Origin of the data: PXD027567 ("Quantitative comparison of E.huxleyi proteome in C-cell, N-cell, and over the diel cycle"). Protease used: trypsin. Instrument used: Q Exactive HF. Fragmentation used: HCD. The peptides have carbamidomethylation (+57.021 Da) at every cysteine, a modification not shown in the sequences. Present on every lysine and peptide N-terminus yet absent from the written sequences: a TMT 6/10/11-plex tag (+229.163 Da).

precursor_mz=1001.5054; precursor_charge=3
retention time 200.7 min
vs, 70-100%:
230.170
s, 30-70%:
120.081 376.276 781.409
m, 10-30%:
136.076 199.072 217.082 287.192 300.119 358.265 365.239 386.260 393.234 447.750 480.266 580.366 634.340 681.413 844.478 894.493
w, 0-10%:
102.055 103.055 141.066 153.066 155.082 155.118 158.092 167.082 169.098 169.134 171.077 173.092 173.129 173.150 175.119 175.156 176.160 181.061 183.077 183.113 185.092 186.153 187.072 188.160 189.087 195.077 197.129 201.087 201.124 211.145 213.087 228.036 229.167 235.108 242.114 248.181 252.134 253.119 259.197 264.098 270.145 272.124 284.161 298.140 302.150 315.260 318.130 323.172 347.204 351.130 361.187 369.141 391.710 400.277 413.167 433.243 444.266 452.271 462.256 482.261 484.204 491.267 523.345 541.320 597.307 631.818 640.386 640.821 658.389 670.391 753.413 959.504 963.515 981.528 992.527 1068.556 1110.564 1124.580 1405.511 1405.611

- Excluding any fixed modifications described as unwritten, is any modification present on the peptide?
  Yes. To be listed: oxidation on M16.

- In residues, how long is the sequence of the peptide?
  Number of residues: 23.

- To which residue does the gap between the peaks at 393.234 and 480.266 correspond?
  Taking the difference yields 87.032, in agreement with serine (S), residue mass 87.032.

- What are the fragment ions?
  y1 +K	376.276
y2 +F	523.345
y3 +G	580.366
y4 +T	681.413
y5 +Y	844.478
y6 +D	959.504
b1 +Y	393.234
b2 +S	480.266
b4 +PG	634.340
b5 +F	781.409
b6 +L	894.493
b7 +S	981.528
b8 +E	1110.564
y1-H2O	358.265
b2-H2O	462.256
b7-H2O	963.515
a1	365.239
a2	452.271
a5	753.413
int(PG)	155.082
int(SP-H2O)	167.082
int(TS-H2O)	171.077
int(AE-CO)	173.092
int(LS-CO)	173.129
int(AE-H2O)	183.077
int(LS-H2O)	183.113
int(SP)	185.092
int(AD)	187.072
int(TS)	189.087
int(SE-H2O)	199.072
int(AE)	201.087
int(LS)	201.124
int(SE)	217.082
int(SPG)	242.114
int(AEA)	272.124
int(SET-H2O)	300.119
int(PGF)	302.150
int(SET)	318.130
Imm-E	102.055
Imm-F	120.081
Imm-Y	136.076
intact tag	230.170

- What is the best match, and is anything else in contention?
  YSPGFLSETSLAEADM[Oxidation]VDYTGFK
Estimated confidence: 90%
Competing matches: nothing close